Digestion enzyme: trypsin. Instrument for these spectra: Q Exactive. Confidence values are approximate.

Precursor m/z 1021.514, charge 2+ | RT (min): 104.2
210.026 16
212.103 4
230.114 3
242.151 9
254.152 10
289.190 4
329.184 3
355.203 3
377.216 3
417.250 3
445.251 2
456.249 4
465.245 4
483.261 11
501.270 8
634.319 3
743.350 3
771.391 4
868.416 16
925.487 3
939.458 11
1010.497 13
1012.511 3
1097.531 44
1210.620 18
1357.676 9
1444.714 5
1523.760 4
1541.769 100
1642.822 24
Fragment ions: 377.22 (y3 +TTR); 634.32 (y5 +QE); 868.42 (y7 +SF); 939.46 (y8 +A); 1010.50 (y9 +A); 1097.53 (y10 +S); 1210.62 (y11 +I); 1357.68 (y12 +F); 1444.71 (y13 +S); 1541.77 (y14 +P); 771.39 (y14^2+); 1642.82 (y15 +T); 501.27 (b5); 1523.76 (y14-18); 254.15 (b3-18); 483.26 (b5-18); 1012.51 (parent-18^2+); 212.10 (int(QT-18)); 230.11 (int(QT)); 242.15 (int(LQ)); 329.18 (int(SLQ)); 445.25 (int(PSFI))
Proposed peptides:
1. ASLQTPSFISAASFQETTR, probability 99%
Mods: none
Chemical formula: C89H140N24O31
Explained intensity: 89%
Backbone bonds with an ion: 11 of 18
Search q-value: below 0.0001
Observed mass: 2041.013 Da